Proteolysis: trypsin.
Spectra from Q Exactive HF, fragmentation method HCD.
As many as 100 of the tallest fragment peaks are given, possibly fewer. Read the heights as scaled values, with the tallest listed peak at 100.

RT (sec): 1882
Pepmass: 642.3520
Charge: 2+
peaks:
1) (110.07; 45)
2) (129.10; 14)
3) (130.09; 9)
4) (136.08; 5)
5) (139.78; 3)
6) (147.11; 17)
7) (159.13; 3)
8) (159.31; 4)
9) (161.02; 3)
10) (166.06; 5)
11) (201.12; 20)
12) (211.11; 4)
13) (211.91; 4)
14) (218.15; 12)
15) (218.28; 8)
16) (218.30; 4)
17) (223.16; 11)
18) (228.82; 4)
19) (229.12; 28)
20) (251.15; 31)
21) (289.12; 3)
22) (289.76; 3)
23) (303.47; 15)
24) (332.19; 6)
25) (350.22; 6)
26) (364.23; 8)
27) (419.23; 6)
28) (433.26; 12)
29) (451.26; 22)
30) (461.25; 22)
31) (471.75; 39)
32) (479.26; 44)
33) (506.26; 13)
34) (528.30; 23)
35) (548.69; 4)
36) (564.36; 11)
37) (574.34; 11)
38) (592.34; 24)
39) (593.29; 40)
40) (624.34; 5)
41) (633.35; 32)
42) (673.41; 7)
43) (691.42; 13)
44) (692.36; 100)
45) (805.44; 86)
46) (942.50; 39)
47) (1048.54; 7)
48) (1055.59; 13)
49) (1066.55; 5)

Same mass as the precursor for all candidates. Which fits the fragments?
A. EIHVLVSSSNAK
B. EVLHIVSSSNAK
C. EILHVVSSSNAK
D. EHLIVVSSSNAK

B; EVLHIVSSSNAK. Number of matched b and y ions: 12 for A, 17 for B, 10 for C and 10 for D.

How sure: firm
What each peak is: {"147.11": "y1", "218.15": "y2", "332.19": "y3", "419.23": "y4", "506.26": "y5", "593.29": "y6", "692.36": "y7", "805.44": "y8", "942.50": "y9", "471.75": "y9++", "1055.59": "y10", "528.30": "y10++", "229.12": "b2", "479.26": "b4", "592.34": "b5", "691.42": "b6", "1066.55": "b10", "129.10": "y1-H2O", "130.09": "y1-NH3", "211.11": "b2-H2O", "461.25": "b4-H2O", "574.34": "b5-H2O", "673.41": "b6-H2O", "1048.54": "b10-H2O", "201.12": "a2", "451.26": "a4", "633.35": "p-H2O++", "223.16": "internal LH-CO", "251.15": "internal LH", "289.12": "internal SSN", "350.22": "internal VLH", "364.23": "internal LHI", "110.07": "imm H"}